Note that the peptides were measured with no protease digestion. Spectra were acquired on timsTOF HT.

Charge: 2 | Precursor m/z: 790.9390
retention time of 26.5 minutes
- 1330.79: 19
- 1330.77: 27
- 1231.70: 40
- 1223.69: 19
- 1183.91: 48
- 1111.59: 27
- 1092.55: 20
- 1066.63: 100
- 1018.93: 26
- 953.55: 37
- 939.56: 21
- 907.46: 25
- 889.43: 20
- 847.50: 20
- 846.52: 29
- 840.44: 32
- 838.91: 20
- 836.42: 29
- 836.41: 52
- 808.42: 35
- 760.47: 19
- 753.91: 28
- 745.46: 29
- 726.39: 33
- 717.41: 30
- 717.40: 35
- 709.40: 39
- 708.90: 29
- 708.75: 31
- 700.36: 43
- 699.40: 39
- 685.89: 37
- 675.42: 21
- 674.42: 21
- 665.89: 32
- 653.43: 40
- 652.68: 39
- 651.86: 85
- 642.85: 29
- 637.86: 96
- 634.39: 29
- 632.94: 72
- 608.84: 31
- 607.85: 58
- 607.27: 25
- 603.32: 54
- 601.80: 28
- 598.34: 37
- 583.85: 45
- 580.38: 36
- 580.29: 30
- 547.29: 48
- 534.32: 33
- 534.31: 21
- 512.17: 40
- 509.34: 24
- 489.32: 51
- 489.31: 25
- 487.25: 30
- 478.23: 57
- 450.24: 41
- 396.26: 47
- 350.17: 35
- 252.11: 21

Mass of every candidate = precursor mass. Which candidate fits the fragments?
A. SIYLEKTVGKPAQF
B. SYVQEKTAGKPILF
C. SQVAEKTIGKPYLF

Choose B, SYVQEKTAGKPILF. Matching the b and y ions to the spectrum gives 0 for A, 14 for B and 3 for C.

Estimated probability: 99%
Annotation: 350.17 = b3; 396.26 = int. GKPI; 478.23 = b4; 487.25 = int. QEKT; 489.31 = y4; 607.27 = b5; 607.85 = y11-NH3++; 642.85 = b12-H2O++; 651.86 = b12++; 665.89 = y12++; 674.42 = y6; 699.40 = b13-H2O++; 745.46 = y7; 808.42 = a7; 836.42 = b7; 846.52 = y8; 889.43 = b8-H2O; 907.46 = b8; 1092.55 = b10; 1231.70 = y11; 1330.77 = y12